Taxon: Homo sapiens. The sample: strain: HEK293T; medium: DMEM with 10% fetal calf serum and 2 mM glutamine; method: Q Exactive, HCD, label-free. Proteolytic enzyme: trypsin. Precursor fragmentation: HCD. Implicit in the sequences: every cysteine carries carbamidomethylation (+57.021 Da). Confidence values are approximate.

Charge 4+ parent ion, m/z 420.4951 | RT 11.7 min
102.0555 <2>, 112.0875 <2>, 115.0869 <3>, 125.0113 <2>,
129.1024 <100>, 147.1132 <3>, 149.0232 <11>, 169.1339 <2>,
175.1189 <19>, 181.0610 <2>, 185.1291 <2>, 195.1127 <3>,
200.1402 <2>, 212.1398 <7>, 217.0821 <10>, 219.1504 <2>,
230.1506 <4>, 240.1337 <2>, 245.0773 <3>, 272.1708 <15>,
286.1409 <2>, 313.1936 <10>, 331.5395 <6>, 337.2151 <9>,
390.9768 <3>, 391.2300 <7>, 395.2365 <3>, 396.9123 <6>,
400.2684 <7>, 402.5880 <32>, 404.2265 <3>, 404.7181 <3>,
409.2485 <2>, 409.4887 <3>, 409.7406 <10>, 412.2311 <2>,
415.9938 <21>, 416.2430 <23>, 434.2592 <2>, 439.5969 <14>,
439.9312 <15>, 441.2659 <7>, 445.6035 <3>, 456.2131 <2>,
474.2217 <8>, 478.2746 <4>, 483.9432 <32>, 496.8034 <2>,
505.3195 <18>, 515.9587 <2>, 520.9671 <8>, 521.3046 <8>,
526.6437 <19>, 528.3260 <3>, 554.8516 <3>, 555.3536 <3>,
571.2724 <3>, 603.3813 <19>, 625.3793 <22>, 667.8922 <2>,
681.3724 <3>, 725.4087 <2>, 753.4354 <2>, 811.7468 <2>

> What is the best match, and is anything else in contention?
TKDEPVKKQPQKPR
Confidence: 99%

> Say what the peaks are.
y1 at 175.12 | y2 at 272.17 | y3 at 400.27 | y4 at 528.33 | y5 at 625.38 | y5^2+ at 313.19 | y6 at 753.44 | y7^2+ at 441.27 | y8^2+ at 505.32 | y8^3+ at 337.22 | y9^2+ at 554.85 | y10^2+ at 603.38 | y10^3+ at 402.59 | y11^2+ at 667.89 | y11^3+ at 445.60 | y12^2+ at 725.41 | y12^3+ at 483.94 | y13^3+ at 526.64 | y13^4+ at 395.24 | b2 at 230.15 | b4 at 474.22 | b5 at 571.27 | b5^2+ at 286.14 | y8-NH3^2+ at 496.80 | b2-H2O at 212.14 | b4-H2O at 456.21 | precursor-H2O^4+ at 415.99 | precursor-NH3^4+ at 416.24 | internal DE-CO at 217.08 | internal DE at 245.08 | imm(E) at 102.06 | imm(R-NH3) at 112.09 | y9^2+ isotope at 555.35